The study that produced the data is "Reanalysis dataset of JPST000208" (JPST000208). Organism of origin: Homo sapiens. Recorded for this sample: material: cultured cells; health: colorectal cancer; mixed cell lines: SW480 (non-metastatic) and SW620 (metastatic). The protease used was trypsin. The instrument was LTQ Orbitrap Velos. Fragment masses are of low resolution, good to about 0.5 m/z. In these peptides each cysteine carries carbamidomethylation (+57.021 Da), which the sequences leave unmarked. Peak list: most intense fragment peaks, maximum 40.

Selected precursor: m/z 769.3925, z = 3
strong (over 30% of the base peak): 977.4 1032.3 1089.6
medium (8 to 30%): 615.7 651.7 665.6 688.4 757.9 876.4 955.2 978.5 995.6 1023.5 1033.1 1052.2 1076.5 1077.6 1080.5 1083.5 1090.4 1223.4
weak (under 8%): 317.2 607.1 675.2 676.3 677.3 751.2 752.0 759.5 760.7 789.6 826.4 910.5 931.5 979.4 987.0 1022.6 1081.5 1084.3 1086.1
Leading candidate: KDPEQEVEKFVTSNTQELGK, high, 99%
Mods: none | Chemical formula: C99H160N26O37 | Monoisotopic mass: 2305.1438 Da | Error: +5.2 ppm | Share of listed intensity explained: 74% | Cleavages seen: 12 of 19 | Organism: Homo sapiens | Measured neutral mass: 2305.156 Da | Order taken from the database: P3-V7, T15-E17, G19-K20
Interpreted peaks:
y3 317.2
b10^2 615.7
b11^2 665.6
y6 675.2
y18^3 688.4
b13^2 759.5
y7 789.6
b7 826.4
y8 876.4
b8 955.2
y9 977.4
y9+i 978.5
b17^2 995.6
y18^2 1032.3
b18^2 1052.2
y10 1076.5
y10+i 1077.6
b19^2 or y19-H2O^2 1080.5
b9 1083.5
b9+i 1084.3
y19^2 1089.6
y11 1223.4